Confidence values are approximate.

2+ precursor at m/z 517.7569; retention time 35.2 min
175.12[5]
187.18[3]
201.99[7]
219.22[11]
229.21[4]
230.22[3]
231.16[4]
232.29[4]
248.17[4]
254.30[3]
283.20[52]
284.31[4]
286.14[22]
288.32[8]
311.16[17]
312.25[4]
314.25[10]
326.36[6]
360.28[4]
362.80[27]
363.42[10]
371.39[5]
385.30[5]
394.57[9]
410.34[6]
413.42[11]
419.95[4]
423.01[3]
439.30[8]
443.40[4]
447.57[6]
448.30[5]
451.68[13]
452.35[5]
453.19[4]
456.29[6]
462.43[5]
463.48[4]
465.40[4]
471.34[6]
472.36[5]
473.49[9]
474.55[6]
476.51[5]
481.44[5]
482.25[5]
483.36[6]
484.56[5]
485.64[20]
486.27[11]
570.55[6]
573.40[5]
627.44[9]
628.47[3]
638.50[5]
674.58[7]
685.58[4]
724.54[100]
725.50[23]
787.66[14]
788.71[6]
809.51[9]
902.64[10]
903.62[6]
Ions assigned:
- y1 +R, 175.12
- y2 +G, 232.29
- y3 +Q, 360.28
- y4 +L, 473.49
- y5 +P, 570.55
- y5++, 286.14
- y6 +G, 627.44
- y6++, 314.25
- y7 +P, 724.54
- y7++, 362.80
- b2 +M(+15.99)Y, 311.16
- b4 +PG, 465.40
- a2, 283.20
- y6 M+1, 628.47
- y7 M+1, 725.50
Interpretation: M(+15.99)YPGPLQGR 99%
Modified residues: oxidation on M1 | Chemical formula: C45H71N13O13S | Share of listed intensity explained: 49% | Cleavages seen: 7 of 8 | Protein match: Secretory 16, isoform I (Sec16, X2JEM2) | Residues: 1220-1228 | Species: Drosophila melanogaster | Neutral mass: 1033.499 Da | Residues whose order the peaks leave open: M1-Y2

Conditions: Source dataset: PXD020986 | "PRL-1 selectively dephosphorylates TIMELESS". Taxonomy: Drosophila melanogaster. Sample conditions: strain: S2; material: cells, immunoprecipitated gel band. Protein digestion was performed with trypsin. Mass spectrometer: LTQ Orbitrap Elite. Fragmentation method: CID. Fragment tolerance: 0.5 m/z.